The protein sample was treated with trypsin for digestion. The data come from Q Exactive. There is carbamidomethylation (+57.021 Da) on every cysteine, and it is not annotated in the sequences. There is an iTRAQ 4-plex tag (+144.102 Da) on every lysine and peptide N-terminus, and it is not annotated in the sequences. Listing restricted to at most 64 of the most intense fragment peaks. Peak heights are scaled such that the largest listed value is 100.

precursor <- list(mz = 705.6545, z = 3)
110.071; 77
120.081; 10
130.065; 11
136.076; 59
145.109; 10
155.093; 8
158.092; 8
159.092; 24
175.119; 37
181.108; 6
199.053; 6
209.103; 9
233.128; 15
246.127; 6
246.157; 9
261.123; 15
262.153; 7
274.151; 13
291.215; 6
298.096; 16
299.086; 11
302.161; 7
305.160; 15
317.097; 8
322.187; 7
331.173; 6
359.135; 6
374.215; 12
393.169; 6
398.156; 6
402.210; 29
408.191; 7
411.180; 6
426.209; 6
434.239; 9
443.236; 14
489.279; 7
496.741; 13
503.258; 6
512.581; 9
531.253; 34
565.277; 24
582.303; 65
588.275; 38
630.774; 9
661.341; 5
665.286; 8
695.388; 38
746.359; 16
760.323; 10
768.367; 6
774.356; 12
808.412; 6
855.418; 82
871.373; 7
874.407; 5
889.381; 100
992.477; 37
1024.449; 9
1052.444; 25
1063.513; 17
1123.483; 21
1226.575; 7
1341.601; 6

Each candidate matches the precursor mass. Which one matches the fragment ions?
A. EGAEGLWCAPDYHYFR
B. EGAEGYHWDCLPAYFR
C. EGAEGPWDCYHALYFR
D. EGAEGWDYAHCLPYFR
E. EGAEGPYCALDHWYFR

Candidate D: EGAEGWDYAHCLPYFR. Matched b and y ions stand at 7 for A, 7 for B, 8 for C, 20 for D and 7 for E.

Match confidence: 0.99
Peak labels:
mz,ion
110.071,imm H
120.081,imm F
136.076,imm Y
145.109,cleaved tag
158.092,y1-NH3
159.092,imm W
175.119,y1
181.108,internal AH-CO
209.103,internal AH
233.128,internal PY-CO
246.157,a1
261.123,internal PY
274.151,b1
298.096,internal HC
305.160,y2-NH3
322.187,y2
331.173,b2
359.135,internal GWD
374.215,a3
402.210,b3
408.191,internal PYF
411.180,internal HCL
496.741,y7++
503.258,a4
531.253,b4
565.277,y4-NH3
582.303,y4
588.275,b5
630.774,b10++
695.388,y5
746.359,a6
774.356,b6
855.418,y6
871.373,b7-H2O
889.381,b7
992.477,y7
1024.449,a8
1052.444,b8
1063.513,y8
1123.483,b9
1226.575,y9
1341.601,y10